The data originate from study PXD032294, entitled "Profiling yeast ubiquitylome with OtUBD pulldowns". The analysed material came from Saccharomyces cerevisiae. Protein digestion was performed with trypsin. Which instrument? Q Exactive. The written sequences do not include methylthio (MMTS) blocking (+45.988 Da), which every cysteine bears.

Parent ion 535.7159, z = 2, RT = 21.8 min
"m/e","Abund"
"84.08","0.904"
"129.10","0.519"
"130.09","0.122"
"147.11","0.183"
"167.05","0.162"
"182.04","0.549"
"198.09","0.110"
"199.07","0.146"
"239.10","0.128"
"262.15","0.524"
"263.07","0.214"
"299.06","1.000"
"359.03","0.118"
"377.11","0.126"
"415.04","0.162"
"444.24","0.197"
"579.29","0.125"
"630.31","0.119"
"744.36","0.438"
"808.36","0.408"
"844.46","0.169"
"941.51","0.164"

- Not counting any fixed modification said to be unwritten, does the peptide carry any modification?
  Yes, the following: oxidation on M2 and oxidation on M5.

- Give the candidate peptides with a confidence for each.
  {"DM[Oxidation]NDM[Oxidation]AVSR": "very strong, 99%"}

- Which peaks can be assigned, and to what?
  262.15	y2
579.29	y5
808.36	y7
263.07	b2
377.11	b3
744.36	y7-CH4SO
199.07	b2-CH4SO